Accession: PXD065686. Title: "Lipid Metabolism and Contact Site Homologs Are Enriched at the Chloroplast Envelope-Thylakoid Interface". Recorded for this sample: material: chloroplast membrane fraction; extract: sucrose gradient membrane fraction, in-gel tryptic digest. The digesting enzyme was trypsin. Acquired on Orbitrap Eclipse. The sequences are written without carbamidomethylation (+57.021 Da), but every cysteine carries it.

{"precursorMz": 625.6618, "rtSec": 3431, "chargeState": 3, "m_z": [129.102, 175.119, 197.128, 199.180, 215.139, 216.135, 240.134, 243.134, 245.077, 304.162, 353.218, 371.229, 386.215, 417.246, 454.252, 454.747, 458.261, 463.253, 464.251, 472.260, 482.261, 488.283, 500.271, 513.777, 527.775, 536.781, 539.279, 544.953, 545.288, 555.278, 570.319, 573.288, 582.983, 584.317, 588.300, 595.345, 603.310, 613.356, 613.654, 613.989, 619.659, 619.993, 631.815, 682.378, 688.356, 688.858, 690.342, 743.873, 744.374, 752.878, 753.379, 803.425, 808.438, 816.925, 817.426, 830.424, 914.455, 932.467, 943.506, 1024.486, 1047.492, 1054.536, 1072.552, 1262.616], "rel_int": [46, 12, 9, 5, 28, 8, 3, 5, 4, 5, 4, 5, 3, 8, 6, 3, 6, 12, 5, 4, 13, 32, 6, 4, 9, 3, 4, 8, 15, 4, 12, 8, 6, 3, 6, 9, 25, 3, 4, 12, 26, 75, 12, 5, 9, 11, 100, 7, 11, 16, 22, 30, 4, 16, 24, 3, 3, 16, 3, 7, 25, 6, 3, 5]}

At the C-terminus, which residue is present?
Arginine, i.e. R.

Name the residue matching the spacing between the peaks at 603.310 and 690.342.
The step is 87.032; serine (S) has residue mass 87.032 and matches it.

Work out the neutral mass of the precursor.
The calculation (m/z − 1.00728) × 3 returns 1873.964 Da.

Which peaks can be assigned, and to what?
y1 +R at 175.119 | y2 +E at 304.162 | y3 +L at 417.246 | y4 +A at 488.283 | y5 +D at 603.310 | y6 +S at 690.342 | y7 +I at 803.425 | y8 +E at 932.467 | y9 +D at 1047.492 | y10^2 +K at 588.300 | y11 +S at 1262.616 | y11^2 at 631.815 | y12^2 +I at 688.356 | y13^2 +E at 752.878 | y14^2 +K at 816.925 | y14^3 at 544.953 | b2 +EL at 243.134 | b3 +K at 371.229 | b4 +E at 500.271 | b5 +I at 613.356 | b8 +SKD at 943.506 | b8^2 at 472.260 | b9 +E at 1072.552 | b9^2 at 536.781 | y8-H2O at 914.455 | y13-H2O^2 at 743.873 | b3-H2O at 353.218 | b4-H2O at 482.261 | b5-H2O at 595.345 | b6-H2O at 682.378 | b8-H2O^2 at 463.253 | b9-H2O at 1054.536 | b9-H2O^2 at 527.775 | b10-H2O^2 at 584.317 | a2 at 215.139 | precursor-H2O^3 at 619.659 | SK internal at 216.135 | DE internal at 245.077 | KEIS internal at 458.261 | y14^3 M+1 at 545.288 | y12^2 M+1 at 688.858 | y13-H2O^2 M+1 at 744.374 | y13^2 M+1 at 753.379 | y14^2 M+1 at 817.426

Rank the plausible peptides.
* ELKEISKDEISDALER - near certain